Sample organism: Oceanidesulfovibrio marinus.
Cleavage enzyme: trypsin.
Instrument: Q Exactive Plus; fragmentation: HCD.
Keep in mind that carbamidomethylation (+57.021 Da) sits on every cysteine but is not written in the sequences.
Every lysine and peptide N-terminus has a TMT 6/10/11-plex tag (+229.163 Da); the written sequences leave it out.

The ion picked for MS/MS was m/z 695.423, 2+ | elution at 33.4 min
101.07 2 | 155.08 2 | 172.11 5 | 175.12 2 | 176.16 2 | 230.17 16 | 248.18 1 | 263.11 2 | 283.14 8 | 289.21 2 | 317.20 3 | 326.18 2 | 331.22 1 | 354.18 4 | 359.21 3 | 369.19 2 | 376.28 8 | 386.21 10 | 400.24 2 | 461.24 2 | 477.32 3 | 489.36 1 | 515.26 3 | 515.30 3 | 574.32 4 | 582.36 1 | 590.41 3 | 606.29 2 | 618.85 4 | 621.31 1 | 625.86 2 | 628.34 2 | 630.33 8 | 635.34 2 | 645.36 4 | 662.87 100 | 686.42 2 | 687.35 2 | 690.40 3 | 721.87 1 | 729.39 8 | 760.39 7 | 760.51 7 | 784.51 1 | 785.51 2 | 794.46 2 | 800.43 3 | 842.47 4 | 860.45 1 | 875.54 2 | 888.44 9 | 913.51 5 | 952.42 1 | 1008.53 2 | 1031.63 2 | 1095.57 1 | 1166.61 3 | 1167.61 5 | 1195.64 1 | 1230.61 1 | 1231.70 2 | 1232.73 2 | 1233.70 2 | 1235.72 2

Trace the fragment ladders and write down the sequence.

Precursor m/z 695.423, charge 2+, neutral mass 1388.831 Da.

The y-ion series, read from the C-terminus, with a start of 19.018 (water plus a proton):
y1 376.28: +357.26 = K(+229.16)
y2 477.32: +101.04 = T
y3 590.41: +113.09 = L/I
y5 760.51: +170.10 = a gap that fits A + V, or G + L/I (order open)
y6 875.54: +115.03 = D
y? 1031.63: +156.09 = a gap that fits R, or G + V (order open)
Remaining mass between the last y ion and MH+: 358.21 = E with the terminal +229.16

The b series is read from the N-terminus and starts from a proton (1.007):
b1 359.21: +358.20 = E with the terminal +229.16
b? 515.30: +156.09 = a gap that fits R, or G + V (order open)
b? 630.33: +115.03 = D
b? 687.35: +57.02 = G
b? 800.43: +113.08 = L/I
b? 913.51: +113.08 = L/I
From the final b ion to the full peptide (MH+, water subtracted): 458.32 = a gap that fits K(+229.16) + T (order open)

Combined: E[gap 156.09]DGLLTK. These steps give only the mass of each gap. L stands for leucine or isoleucine, which have the same mass.

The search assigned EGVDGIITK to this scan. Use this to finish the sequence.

- GV: calculated 156.090, observed 156.09
The peptide's calculated mass is 1388.828 Da.

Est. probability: 0.99
Assignments: 230.17 = tag ion; 331.22 = a1; 359.21 = b1; 376.28 = y1; 477.32 = y2; 515.30 = b3; 590.41 = y3; 630.33 = b4; 686.42 = precursor-H2O^2; 687.35 = b5; 760.51 = y5; 800.43 = b6; 875.54 = y6; 913.51 = b7; 1031.63 = y8
Another precursor seems to contribute: ACLADQPGQAITIEPGGR [z=3] - 175.12 = y1; 386.21 = y4; 461.24 = b2; 515.26 = y5; 574.32 = b3; 628.34 = y6; 645.36 = b4; 729.39 = y7; 760.39 = b5; 842.47 = y8; 888.44 = b6; 1195.64 = y12